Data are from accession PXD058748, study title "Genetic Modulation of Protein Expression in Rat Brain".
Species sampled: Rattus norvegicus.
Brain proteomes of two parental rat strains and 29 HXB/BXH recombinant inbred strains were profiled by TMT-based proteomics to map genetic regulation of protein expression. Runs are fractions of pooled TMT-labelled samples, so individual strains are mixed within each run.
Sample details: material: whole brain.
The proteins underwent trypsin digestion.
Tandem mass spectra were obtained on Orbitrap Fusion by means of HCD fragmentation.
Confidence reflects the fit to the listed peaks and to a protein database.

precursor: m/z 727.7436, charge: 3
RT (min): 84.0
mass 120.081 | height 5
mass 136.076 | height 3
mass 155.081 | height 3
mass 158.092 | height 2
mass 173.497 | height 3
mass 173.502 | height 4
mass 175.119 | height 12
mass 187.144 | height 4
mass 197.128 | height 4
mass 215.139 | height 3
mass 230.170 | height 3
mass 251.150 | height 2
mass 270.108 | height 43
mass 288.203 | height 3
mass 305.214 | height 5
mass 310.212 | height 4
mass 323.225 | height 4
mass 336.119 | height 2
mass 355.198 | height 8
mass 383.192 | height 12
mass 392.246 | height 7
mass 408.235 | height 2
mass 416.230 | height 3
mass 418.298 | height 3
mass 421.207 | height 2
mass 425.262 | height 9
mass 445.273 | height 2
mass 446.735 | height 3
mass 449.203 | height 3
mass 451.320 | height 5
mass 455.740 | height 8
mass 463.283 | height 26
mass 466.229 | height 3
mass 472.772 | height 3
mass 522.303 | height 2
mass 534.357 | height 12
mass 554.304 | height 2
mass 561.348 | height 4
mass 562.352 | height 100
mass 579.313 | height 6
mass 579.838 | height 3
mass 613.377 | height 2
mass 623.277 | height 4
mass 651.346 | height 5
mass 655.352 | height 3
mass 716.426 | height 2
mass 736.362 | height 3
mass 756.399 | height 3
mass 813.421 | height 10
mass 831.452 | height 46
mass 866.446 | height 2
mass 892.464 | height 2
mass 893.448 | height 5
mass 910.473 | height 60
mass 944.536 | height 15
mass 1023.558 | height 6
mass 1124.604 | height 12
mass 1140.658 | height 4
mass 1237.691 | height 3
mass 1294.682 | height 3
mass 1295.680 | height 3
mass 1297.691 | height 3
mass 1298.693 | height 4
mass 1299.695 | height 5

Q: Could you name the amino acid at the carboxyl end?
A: R = arginine.

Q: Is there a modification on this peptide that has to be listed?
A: Yes, the peptide bears a TMTpro tag on the N-terminus.

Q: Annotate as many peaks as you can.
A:
* 175.119 = y1
* 288.203 = y2
* 425.262 = y3
* 554.304 = y4
* 655.352 = y5
* 756.399 = y6
* 813.421 = y7
* 910.473 = y8
* 455.740 = y8++
* 1023.558 = y9
* 1124.604 = y10
* 1237.691 = y11
* 392.246 = b1
* 463.283 = b2
* 562.352 = b3
* 716.426 = b5
* 831.452 = b6
* 944.536 = b7
* 158.092 = y1-NH3
* 408.235 = y3-NH3
* 892.464 = y8-H2O
* 893.448 = y8-NH3
* 446.735 = y8-H2O++
* 445.273 = b2-H2O
* 1140.658 = b9-H2O
* 534.357 = a3
* 155.081 = int(PG)
* 187.144 = int(LT-CO)
* 197.128 = int(VP)
* 215.139 = int(LT)
* 251.150 = int(HL)
* 270.108 = int(PGD)
* 383.192 = int(PGDL)
* 623.277 = int(PGTTEH)
* 305.214 = intact tag

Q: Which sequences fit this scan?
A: [TMTpro]-SAVPGDLLTLPGTTEHLR
Confidence in the match: high

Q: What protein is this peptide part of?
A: Protein KTI12 homolog (Kti12, Q5I0L7), residues 287 to 304.

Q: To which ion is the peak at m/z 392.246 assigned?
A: m/z 392.246: b1, the first residue (S), charge 1+.

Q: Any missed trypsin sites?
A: None present.